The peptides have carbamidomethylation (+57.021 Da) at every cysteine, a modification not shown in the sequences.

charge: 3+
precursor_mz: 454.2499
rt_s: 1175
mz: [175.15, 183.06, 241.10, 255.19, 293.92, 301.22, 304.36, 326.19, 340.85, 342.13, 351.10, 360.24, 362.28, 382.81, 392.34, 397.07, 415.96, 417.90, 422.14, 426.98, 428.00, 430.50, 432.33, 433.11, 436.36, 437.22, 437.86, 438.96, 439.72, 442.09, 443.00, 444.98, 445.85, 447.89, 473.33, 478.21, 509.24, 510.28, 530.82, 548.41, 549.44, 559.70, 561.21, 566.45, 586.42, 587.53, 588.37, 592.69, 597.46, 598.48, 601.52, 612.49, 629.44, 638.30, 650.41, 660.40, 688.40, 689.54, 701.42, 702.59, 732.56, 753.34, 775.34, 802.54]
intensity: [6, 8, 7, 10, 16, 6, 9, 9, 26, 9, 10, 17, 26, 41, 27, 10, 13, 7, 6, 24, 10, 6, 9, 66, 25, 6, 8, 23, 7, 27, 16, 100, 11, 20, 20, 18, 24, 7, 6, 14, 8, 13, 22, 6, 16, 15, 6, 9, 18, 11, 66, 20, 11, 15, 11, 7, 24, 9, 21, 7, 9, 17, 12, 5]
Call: SETDKVDITKPK
Chance of being right: 0.95
Close rivals: nothing close
Theoretical neutral mass: 1359.7246 Da | Error: +2.4 ppm | Intensity explained: 25% | Bonds covered: 5 of 11 | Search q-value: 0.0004 | Protein: Chromosome partioning ParB family protein (NWMN_0353, A0A0H3K6W9) | Species: Staphylococcus aureus
Annotation: b4 = 433.11, b8++ = 444.98, y4 = 473.33, b5 = 561.21, y5 = 586.42, b6 = 660.40, y6 = 701.42, y6 M+1 = 702.59, b7 = 775.34

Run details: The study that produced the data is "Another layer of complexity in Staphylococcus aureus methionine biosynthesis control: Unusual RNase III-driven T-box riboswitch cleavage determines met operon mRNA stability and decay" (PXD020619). Organism(s): Staphylococcus aureus subsp. aureus str. Newman. The digest was prepared with trypsin. Fragment ions were generated by CID. MS2 resolution: low (0.5 m/z tolerance).